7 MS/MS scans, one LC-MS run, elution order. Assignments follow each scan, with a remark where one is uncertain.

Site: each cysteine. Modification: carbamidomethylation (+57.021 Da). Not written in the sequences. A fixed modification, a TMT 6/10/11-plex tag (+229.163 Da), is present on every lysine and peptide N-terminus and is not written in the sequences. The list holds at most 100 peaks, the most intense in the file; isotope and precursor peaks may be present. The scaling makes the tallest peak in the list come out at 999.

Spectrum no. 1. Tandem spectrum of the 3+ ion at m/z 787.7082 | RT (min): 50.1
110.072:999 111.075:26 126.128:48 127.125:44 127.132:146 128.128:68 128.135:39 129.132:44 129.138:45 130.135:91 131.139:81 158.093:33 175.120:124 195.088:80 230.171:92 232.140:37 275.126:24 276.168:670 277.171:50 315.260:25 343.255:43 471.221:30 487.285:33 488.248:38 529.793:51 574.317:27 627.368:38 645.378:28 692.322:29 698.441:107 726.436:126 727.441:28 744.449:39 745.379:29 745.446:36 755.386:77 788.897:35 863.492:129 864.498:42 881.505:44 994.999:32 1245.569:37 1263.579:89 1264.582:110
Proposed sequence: LSQSVHHGASSEGSLS[+79.9663]PDTR
Match confidence: 45%
Alternatives: LSQSVHHGASSEGS[+79.9663]LSPDTR (20%); LSQSVHHGASS[+79.9663]EGSLSPDTR (15%); LSQSVHHGAS[+79.9663]SEGSLSPDTR (10%)
The fragments leave the site open.
Assigned peaks under the best match:
- 110.072: immonium H
- 111.075: immonium H isotope
- 126.128: reporter
- 127.125: reporter
- 127.132: reporter
- 128.128: reporter
- 128.135: reporter
- 129.132: reporter
- 129.138: reporter
- 130.135: reporter
- 131.139: reporter
- 158.093: y1-NH3
- 175.120: y1
- 195.088: internal HG
- 230.171: tag ion
- 275.126: internal HH
- 276.168: y2
- 277.171: y2 isotope
- 315.260: a1
- 343.255: b1
- 471.221: y4-NH3
- 488.248: y4
- 627.368: b4-H2O
- 645.378: b4
- 726.436: b5-H2O
- 727.441: b5-H2O isotope
- 744.449: b5
- 745.446: b5 isotope
- 863.492: b6-H2O
- 864.498: b6-H2O isotope
- 881.505: b6
- 1245.569: y13-H3PO4

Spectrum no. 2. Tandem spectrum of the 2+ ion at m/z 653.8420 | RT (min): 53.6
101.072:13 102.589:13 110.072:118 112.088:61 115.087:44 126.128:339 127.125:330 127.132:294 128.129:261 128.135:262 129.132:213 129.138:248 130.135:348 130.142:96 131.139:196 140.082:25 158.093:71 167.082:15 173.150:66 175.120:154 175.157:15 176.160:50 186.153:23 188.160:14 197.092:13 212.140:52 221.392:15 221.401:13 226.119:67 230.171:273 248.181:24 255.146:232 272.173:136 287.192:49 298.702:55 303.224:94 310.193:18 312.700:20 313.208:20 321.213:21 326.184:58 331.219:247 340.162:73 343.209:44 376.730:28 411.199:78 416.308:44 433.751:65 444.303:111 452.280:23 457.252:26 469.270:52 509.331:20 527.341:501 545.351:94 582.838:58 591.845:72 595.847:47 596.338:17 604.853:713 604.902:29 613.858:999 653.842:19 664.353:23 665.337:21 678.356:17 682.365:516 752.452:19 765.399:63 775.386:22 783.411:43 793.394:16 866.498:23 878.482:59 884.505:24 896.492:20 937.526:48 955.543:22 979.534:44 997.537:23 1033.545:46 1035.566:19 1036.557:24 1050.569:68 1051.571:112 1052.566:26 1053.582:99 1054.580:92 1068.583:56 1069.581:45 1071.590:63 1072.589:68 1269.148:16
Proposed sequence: TIT[+79.9663]PQNAPR
Match confidence: 99%
Assigned peaks:
- 101.072: immonium Q
- 112.088: immonium R-NH3
- 126.128: reporter
- 127.125: reporter
- 127.132: reporter
- 128.129: reporter
- 128.135: reporter
- 129.132: reporter
- 129.138: reporter
- 130.135: reporter
- 130.142: reporter
- 131.139: reporter
- 158.093: y1-NH3
- 175.120: y1
- 226.119: internal PQ
- 230.171: tag ion
- 255.146: y2-NH3
- 272.173: y2
- 303.224: a1
- 326.184: y3-NH3
- 331.219: b1
- 340.162: internal PQN
- 343.209: y3
- 411.199: internal PQNA
- 416.308: a2
- 444.303: b2
- 457.252: y4
- 527.341: b3-H3PO4
- 604.853: precursor-H3PO4 2+
- 653.842: precursor 2+
- 665.337: y6-NH3
- 682.365: y6
- 752.452: b5-H3PO4
- 765.399: y7-H3PO4
- 866.498: b6-H3PO4
- 878.482: y8-H3PO4
- 937.526: b7-H3PO4

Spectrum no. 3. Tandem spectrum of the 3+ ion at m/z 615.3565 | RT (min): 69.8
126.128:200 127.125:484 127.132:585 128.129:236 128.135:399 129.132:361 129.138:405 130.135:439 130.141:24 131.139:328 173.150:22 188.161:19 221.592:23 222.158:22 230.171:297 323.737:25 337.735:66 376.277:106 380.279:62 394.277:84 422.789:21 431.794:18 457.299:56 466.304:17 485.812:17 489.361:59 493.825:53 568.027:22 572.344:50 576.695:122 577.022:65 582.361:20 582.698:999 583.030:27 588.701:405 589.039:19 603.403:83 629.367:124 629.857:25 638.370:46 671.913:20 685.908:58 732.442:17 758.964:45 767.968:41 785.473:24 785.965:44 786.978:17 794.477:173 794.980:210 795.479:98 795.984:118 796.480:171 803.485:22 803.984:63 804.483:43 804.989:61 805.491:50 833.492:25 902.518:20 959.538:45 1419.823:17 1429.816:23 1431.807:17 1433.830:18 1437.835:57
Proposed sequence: SKIGS[+79.9663]TENLK
Match confidence: 95%
Alternatives: SKIGST[+79.9663]ENLK (5%)
The fragments leave the site open.
Assigned peaks under the best match:
- 126.128: reporter
- 127.125: reporter
- 127.132: reporter
- 128.129: reporter
- 128.135: reporter
- 129.132: reporter
- 129.138: reporter
- 130.135: reporter
- 130.141: reporter
- 131.139: reporter
- 230.171: tag ion
- 337.735: b2 2+
- 376.277: y1
- 394.277: b3 2+
- 422.789: b4 2+
- 457.299: b5-H3PO4 2+
- 489.361: y2
- 572.344: b7-H3PO4 2+
- 582.698: precursor-H3PO4 3+
- 583.030: precursor-H3PO4 3+ isotope
- 603.403: y3
- 629.367: b8-H3PO4 2+
- 685.908: b9-H3PO4 2+
- 732.442: y4
- 833.492: y5
- 902.518: y6-H3PO4
- 959.538: y7-H3PO4

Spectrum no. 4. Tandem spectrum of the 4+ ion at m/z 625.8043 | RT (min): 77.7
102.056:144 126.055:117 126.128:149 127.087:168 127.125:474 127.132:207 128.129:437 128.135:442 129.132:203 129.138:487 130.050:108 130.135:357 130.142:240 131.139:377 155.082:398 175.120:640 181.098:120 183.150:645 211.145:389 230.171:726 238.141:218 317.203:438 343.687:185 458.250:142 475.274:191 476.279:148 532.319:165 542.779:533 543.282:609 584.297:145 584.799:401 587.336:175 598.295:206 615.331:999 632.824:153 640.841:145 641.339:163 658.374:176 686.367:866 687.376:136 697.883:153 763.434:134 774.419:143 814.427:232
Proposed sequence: SPSGGAAGPLLT[+79.9663]PS[+79.9663]QSLDGSRR
Match confidence: 45%
Alternatives: SPSGGAAGPLLT[+79.9663]PSQS[+79.9663]LDGSRR (45%)
The fragments leave the site open.
Assigned peaks under the best match:
- 126.128: reporter
- 127.087: internal GP-CO
- 127.125: reporter
- 127.132: reporter
- 128.129: reporter
- 128.135: reporter
- 129.132: reporter
- 129.138: reporter
- 130.135: reporter
- 130.142: reporter
- 131.139: reporter
- 155.082: internal GP
- 175.120: y1
- 183.150: internal PL-CO
- 211.145: internal PL
- 230.171: tag ion
- 238.141: y4 2+
- 317.203: b1
- 343.687: y6-NH3 2+
- 458.250: y4-NH3
- 475.274: y4
- 542.779: y10-H3PO4 2+
- 543.282: y10-H3PO4 2+ isotope
- 587.336: a5
- 615.331: b5
- 658.374: a6
- 686.367: b6
- 687.376: b6 isotope
- 814.427: b8

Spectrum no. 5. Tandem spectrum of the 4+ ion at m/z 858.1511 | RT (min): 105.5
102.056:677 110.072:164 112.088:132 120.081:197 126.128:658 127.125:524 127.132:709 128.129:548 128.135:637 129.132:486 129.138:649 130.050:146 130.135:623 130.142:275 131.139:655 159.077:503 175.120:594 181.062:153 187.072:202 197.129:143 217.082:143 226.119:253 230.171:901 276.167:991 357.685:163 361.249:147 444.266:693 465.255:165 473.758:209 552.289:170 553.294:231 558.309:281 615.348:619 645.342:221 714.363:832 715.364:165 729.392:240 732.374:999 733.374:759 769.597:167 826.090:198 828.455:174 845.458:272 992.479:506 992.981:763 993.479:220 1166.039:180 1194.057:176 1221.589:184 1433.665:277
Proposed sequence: VDNSSLTGESEPQTRS[+79.9663]PDFTNENPLETR
Match confidence: 50%
Alternatives: VDNSSLTGESEPQTRSPDFT[+79.9663]NENPLETR (25%); VDNSSLTGESEPQT[+79.9663]RSPDFTNENPLETR (10%)
The fragments leave the site open.
Assigned peaks under the best match:
- 102.056: immonium E
- 112.088: immonium R-NH3
- 120.081: immonium F
- 126.128: reporter
- 127.125: reporter
- 127.132: reporter
- 128.129: reporter
- 128.135: reporter
- 129.132: reporter
- 129.138: reporter
- 130.135: reporter
- 130.142: reporter
- 131.139: reporter
- 159.077: internal TG
- 175.120: y1
- 187.072: internal GE
- 217.082: internal ES
- 226.119: internal PQ
- 230.171: tag ion
- 276.167: y2
- 444.266: b2
- 558.309: b3
- 615.348: y5
- 645.342: b4
- 714.363: b5-H2O
- 715.364: b5-H2O isotope
- 729.392: y6
- 732.374: b5
- 733.374: b5 isotope
- 845.458: b6
- 992.479: y17-H3PO4 2+
- 992.981: y17-H3PO4 2+ isotope
- 993.479: y17-H3PO4 2+ 2nd isotope

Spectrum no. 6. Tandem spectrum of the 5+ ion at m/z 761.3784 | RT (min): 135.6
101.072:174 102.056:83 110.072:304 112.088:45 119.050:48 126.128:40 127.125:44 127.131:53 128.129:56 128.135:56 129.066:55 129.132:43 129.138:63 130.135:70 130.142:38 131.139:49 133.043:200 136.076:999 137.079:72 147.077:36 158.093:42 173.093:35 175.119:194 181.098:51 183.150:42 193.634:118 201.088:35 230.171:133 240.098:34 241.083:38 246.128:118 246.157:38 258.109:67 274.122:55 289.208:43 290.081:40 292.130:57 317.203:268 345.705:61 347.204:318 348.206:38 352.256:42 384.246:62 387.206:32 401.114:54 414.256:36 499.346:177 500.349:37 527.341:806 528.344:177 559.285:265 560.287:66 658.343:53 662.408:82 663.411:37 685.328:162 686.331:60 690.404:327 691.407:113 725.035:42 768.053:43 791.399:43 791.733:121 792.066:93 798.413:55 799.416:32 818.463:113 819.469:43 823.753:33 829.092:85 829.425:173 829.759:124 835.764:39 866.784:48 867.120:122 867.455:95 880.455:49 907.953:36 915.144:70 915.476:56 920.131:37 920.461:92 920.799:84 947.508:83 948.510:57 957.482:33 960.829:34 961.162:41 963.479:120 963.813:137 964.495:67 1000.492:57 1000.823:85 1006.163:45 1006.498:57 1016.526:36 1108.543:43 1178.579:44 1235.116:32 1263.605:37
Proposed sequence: SPLYQECLLAEAEGRPLREPGSSHLGS[+79.9663]PDTAR
Match confidence: 99%
Assigned peaks:
- 101.072: immonium Q
- 102.056: immonium E
- 110.072: immonium H
- 112.088: immonium R-NH3
- 126.128: reporter
- 127.125: reporter
- 127.131: reporter
- 128.129: reporter
- 128.135: reporter
- 129.132: reporter
- 129.138: reporter
- 130.135: reporter
- 130.142: reporter
- 131.139: reporter
- 133.043: immonium C(cam)
- 136.076: immonium Y
- 137.079: immonium Y isotope
- 158.093: y1-NH3
- 173.093: internal TA
- 175.119: y1
- 201.088: internal AE
- 230.171: tag ion
- 240.098: internal QE-H2O
- 246.128: internal CL-CO
- 246.157: y2
- 258.109: internal QE
- 274.122: internal CL
- 289.208: a1
- 290.081: internal EC
- 292.130: internal YQ
- 317.203: b1
- 347.204: y3
- 348.206: y3 isotope
- 387.206: internal CLL
- 414.256: b2
- 499.346: a3
- 500.349: a3 isotope
- 527.341: b3
- 528.344: b3 isotope
- 559.285: y5
- 560.287: y5 isotope
- 662.408: a4
- 663.411: a4 isotope
- 685.328: y7-H3PO4
- 686.331: y7-H3PO4 isotope
- 690.404: b4
- 691.407: b4 isotope
- 798.413: y8-H3PO4
- 799.416: y8-H3PO4 isotope
- 818.463: b5
- 819.469: b5 isotope
- 947.508: b6
- 948.510: b6 isotope
- 1263.605: y13-H3PO4

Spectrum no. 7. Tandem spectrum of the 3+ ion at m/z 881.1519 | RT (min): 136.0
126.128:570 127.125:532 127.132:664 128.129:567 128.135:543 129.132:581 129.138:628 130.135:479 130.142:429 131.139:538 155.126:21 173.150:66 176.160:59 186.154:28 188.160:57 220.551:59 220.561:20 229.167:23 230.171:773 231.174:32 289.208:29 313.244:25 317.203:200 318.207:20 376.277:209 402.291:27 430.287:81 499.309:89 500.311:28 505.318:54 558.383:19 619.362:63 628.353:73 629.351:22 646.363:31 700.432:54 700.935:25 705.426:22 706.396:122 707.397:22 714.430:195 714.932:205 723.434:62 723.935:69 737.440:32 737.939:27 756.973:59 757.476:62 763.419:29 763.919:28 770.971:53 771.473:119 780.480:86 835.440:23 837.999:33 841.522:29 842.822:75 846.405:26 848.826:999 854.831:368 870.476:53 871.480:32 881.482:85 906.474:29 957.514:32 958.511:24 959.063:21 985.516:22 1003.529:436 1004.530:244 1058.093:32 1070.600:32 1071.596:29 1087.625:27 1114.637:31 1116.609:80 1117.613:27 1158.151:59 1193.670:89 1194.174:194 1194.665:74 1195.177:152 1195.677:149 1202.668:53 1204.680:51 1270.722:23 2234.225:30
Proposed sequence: SLS[+79.9663]ELESLKLPAESNEK
Match confidence: 55%
Alternatives: SLSELES[+79.9663]LKLPAESNEK (45%)
The fragments leave the site open.
Assigned peaks under the best match:
- 126.128: reporter
- 127.125: reporter
- 127.132: reporter
- 128.129: reporter
- 128.135: reporter
- 129.132: reporter
- 129.138: reporter
- 130.135: reporter
- 130.142: reporter
- 131.139: reporter
- 230.171: tag ion
- 231.174: tag ion isotope
- 289.208: a1
- 317.203: b1
- 318.207: b1 isotope
- 376.277: y1
- 402.291: a2
- 430.287: b2
- 499.309: b3-H3PO4
- 500.311: b3-H3PO4 isotope
- 505.318: y2
- 558.383: internal SLK
- 619.362: y3
- 628.353: b4-H3PO4
- 629.351: b4-H3PO4 isotope
- 706.396: y4
- 707.397: y4 isotope
- 714.430: b9-H3PO4 2+
- 714.932: b9-H3PO4 2+ isotope
- 737.440: y9 2+
- 737.939: y9 2+ isotope
- 763.419: b9 2+
- 763.919: b9 2+ isotope
- 770.971: b10-H3PO4 2+
- 835.440: y5
- 870.476: b6-H3PO4
- 871.480: b6-H3PO4 isotope
- 906.474: y6
- 957.514: b7-H3PO4
- 958.511: b7-H3PO4 isotope
- 985.516: y7-H2O
- 1003.529: y7
- 1004.530: y7 isotope
- 1070.600: b8-H3PO4
- 1071.596: b8-H3PO4 isotope
- 1116.609: y8
- 1117.613: y8 isotope

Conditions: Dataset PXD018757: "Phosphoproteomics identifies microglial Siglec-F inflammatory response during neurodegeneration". The analysed material came from Mus musculus. Proteolysis was carried out with trypsin. The fragmentation method was HCD.